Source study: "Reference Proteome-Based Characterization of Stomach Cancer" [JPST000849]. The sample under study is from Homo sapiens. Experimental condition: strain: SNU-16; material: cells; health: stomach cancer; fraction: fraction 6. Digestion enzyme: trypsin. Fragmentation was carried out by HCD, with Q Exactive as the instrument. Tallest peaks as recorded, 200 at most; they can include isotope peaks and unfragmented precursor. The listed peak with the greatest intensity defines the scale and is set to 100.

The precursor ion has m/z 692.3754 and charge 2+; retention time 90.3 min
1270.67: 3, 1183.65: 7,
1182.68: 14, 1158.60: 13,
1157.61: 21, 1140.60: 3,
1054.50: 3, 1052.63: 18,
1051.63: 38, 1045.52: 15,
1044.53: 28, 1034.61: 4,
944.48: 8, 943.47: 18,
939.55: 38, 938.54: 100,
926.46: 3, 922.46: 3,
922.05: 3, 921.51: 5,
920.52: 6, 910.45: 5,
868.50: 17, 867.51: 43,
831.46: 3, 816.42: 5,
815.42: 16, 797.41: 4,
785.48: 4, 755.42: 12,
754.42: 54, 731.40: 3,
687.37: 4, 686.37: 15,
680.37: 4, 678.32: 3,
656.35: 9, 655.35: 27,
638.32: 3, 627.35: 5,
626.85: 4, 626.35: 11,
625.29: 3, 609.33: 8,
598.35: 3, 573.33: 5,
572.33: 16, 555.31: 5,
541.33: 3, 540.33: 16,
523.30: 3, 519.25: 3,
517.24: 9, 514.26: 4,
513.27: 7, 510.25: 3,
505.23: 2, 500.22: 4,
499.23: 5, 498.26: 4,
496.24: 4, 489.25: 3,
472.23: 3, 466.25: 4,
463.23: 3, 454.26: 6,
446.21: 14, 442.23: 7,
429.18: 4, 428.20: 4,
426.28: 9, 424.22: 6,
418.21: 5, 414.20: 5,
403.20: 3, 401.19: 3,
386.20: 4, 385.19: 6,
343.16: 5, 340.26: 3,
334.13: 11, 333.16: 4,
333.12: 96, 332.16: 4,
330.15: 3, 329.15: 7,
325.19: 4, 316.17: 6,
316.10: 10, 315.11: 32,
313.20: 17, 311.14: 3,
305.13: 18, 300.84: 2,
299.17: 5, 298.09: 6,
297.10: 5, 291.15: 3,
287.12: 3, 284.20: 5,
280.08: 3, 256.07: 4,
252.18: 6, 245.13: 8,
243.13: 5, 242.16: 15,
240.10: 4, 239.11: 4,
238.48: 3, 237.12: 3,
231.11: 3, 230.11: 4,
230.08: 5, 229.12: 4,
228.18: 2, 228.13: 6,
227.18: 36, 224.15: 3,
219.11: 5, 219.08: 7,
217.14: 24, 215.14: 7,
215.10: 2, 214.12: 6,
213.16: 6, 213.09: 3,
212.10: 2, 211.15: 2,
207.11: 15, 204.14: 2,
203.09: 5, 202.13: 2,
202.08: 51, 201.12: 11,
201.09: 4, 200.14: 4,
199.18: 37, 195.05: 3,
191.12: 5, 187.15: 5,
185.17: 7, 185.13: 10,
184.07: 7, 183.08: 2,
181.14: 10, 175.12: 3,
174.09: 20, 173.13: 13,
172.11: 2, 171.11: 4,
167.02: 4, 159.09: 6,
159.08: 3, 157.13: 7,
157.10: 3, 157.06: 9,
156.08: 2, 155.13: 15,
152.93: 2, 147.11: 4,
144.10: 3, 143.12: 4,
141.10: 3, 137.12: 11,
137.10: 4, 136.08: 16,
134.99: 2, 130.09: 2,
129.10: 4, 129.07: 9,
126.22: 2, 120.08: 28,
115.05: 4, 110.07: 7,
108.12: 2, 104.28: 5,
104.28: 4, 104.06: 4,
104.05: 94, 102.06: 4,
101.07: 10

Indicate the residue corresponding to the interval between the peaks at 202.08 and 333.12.
Gap of 131.04 observed, consistent with residue mass 131.04 for methionine (M).

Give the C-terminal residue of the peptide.
Lysine, i.e. K.

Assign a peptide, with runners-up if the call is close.
NSMIALVDNLASK[Label:13C(6)15N(2)]
Confidence: 0.99
Alternatives: none found

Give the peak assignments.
[(938.54, "y9"), (333.12, "b3"), (104.05, "imm. M"), (754.42, "y7"), (202.08, "b2"), (867.51, "y8"), (939.55, "y9 13C"), (1051.63, "y10"), (315.11, "b3-18"), (655.35, "y6"), (217.14, "internal-MI-28"), (174.09, "a2"), (305.13, "a3"), (1052.63, "y10 13C"), (868.50, "y8 13C"), (313.20, "y3"), (540.33, "y5"), (242.16, "y2"), (155.13, "y1"), (446.21, "b4"), (755.42, "y7 13C"), (626.35, "y12-18^2+"), (334.13, "b3 13C"), (137.12, "y1-18"), (185.13, "internal-IA"), (316.10, "b3-17"), (426.28, "y4"), (656.35, "y6 13C"), (517.24, "b5"), (245.13, "internal-MI"), (184.07, "b2-18"), (442.23, "internal-LVDN"), (329.15, "internal-VDN"), (185.17, "internal-LV-28"), (219.08, "internal-SM"), (157.13, "internal-IA-28"), (228.13, "internal-NL"), (213.16, "internal-LV"), (316.17, "internal-MIA"), (414.20, "internal-DNLA"), (343.16, "internal-DNL"), (299.17, "internal-NLA"), (627.35, "y12-17^2+ 13C"), (284.20, "internal-ALV"), (418.21, "a4"), (230.08, "internal-DN"), (499.23, "b5-18"), (203.09, "b2 13C"), (428.20, "b4-18"), (332.16, "internal-SMI"), (626.85, "y12-17^2+"), (429.18, "b4-17"), (500.22, "b5-17"), (200.14, "internal-NL-28"), (1034.61, "y10-17"), (489.25, "a5"), (330.15, "internal-VDN 13C"), (541.33, "y5 13C"), (159.08, "internal-AS"), (224.15, "y2-18"), (523.30, "y5-17"), (215.10, "internal-VD")]

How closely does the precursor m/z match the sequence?
By calculation the m/z is 692.3732, which means an error of +3.1 ppm.